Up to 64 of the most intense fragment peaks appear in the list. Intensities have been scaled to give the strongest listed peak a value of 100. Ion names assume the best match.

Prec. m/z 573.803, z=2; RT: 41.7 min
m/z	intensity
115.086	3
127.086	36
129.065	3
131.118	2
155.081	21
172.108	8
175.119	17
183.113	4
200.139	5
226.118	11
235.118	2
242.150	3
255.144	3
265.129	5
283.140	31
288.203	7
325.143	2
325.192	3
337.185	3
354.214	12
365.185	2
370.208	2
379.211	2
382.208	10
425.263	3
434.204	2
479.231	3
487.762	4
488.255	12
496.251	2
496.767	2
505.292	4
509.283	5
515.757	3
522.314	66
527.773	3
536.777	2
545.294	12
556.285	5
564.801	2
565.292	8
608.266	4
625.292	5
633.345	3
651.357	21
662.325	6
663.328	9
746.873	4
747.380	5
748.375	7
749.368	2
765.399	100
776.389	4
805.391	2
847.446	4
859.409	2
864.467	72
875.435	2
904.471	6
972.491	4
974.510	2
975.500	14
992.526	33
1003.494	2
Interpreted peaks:
765.40 y(6)
864.47 y(7)
522.31 y(4)
127.09 a(2)
992.53 y(8)
283.14 b(3)
155.08 b(2)
651.36 y(5)
175.12 y(1)
975.50 y(8)-NH3
354.21 a(4)
545.29 y(9)^2+
488.26 y(8)-NH3^2+
226.12 internal-PQ
382.21 b(4)
565.29 parent-NH3^2+
748.38 y(6)-NH3
288.20 y(2)
625.29 b(6)
265.13 b(3)-H2O
487.76 y(8)-H2O^2+
847.45 y(7)-NH3
608.27 b(6)-NH3
972.49 b(9)
505.29 y(4)-NH3
633.35 y(5)-H2O
255.14 a(3)
425.26 y(3)
859.41 b(8)
365.19 b(4)-NH3
235.12 internal-PH
496.77 y(8)^2+
564.80 parent-H2O^2+
536.78 y(9)-NH3^2+
496.25 b(5)
974.51 y(8)-H2O
Possible peptides:
* GPQVNEPHIR (confident)
PTMs: none
Monoisotopic mass: 1145.5942 Da
Intensity explained: 84%
Backbone bonds with an ion: 9 of 9
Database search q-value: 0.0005
Cleavage: one end was not made by the enzyme

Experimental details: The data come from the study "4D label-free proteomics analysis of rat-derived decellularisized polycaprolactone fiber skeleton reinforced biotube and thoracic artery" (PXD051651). In terms of species, the sample is from Rattus norvegicus. Protein digestion was performed with trypsin. The peptide ions were fragmented by HCD; the mass spectrometer was Orbitrap Fusion.